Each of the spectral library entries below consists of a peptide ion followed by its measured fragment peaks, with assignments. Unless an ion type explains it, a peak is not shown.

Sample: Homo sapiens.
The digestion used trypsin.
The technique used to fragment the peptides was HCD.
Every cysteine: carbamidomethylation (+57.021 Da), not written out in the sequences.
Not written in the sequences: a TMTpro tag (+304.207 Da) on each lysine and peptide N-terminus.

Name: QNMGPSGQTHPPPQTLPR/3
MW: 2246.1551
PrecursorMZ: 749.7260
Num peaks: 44
110.071 783 immonium H
157.097 22 internal PS-CO
175.119 39 y1
185.092 22 internal PS
195.113 27 internal PP
211.119 57 internal TH-CO
224.103 31 internal GPS-H2O
235.119 39 internal HP
239.113 25 internal TH
242.113 23 internal GPS
255.145 59 y2-NH3
272.171 71 y2
356.211 63 y6++
370.172 33 internal PSGQ
385.256 23 y3
404.737 214 y7++
433.274 93 b1
453.263 109 y8++
486.303 38 y4
537.303 30 internal PPQTL
547.317 155 b2
614.361 28 y5
634.355 32 internal PPPQTL
650.366 43 a3
678.357 187 b3
711.413 188 y6
735.378 277 b4
791.442 44 y7-NH3
808.466 327 y7
888.495 78 y8-NH3
905.518 999 y8
919.464 59 b6
976.486 56 b7
1042.579 73 y9
1043.584 83 y9 iso1
1076.552 22 a8
1104.543 104 b8
1143.630 33 y10
1177.596 21 a9
1178.598 27 a9 iso1
1187.576 57 b9-H2O
1188.577 75 b9-H2O iso1
1205.590 90 b9
1206.592 112 b9 iso1
Match confidence: secure, 99%

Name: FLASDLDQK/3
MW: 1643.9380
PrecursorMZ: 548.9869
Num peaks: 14
120.081 279 immonium F
281.680 55 y2-NH3++
305.216 234 intact tag
424.290 55 a1
451.322 999 y1
452.286 327 b1
562.355 182 y2-NH3
565.371 420 b2
579.383 165 y2
636.406 207 b3
694.408 179 y3
705.437 60 b4-H2O
723.440 53 b4
838.464 535 b5
Match confidence: secure, 99%

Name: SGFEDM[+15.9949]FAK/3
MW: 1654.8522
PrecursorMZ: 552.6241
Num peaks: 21
120.081 999 immonium F
227.066 79 internal ED-H2O
245.076 65 internal ED
263.069 110 internal DM[+15.9949]
305.215 91 intact tag
392.247 101 b1
431.256 28 b2-H2O
449.269 326 b2
451.320 713 y1
521.762 94 y6-H2O++
522.357 665 y2
531.292 22 p-CH4SO+++
568.342 195 a3
596.336 519 b3
669.426 262 y3
697.383 57 a4
725.379 230 b4
822.390 71 b5-H2O
840.405 681 b5
923.443 48 b6-CH4SO
987.439 96 b6
Match confidence: secure, 99%

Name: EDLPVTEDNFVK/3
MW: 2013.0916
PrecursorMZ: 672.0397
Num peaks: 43
120.081 220 immonium F
169.133 73 internal PV-CO
197.128 47 internal PV
201.123 14 internal VT
203.102 71 internal TE-CO
213.087 23 internal TE-H2O
227.066 28 internal ED-H2O
230.077 49 internal DN
231.097 102 internal TE
234.123 29 internal NF-CO
245.076 14 internal ED
262.118 15 internal NF
280.165 112 internal PVT-H2O
298.176 42 internal PVT
305.216 50 intact tag
328.113 15 internal TED-H2O
341.109 25 internal EDN-H2O
346.124 85 internal TED
359.118 17 internal EDN
377.145 19 internal DNF
434.259 47 b1
451.321 587 y1
460.166 27 internal TEDN
542.247 41 internal PVTED
549.285 518 b2
550.389 446 y2
634.375 74 a3
644.359 21 b3-H2O
656.287 15 internal PVTEDN
662.369 999 b3
697.457 95 y3
759.422 97 b4
794.473 16 y4-NH3
811.500 41 y4
830.495 82 a5
858.490 320 b5
909.501 19 y5-NH3
926.527 27 y5
941.530 43 b6-H2O
959.537 45 b6
1088.581 16 b7
1203.605 32 b8
1317.649 18 b9
Match confidence: secure, 99%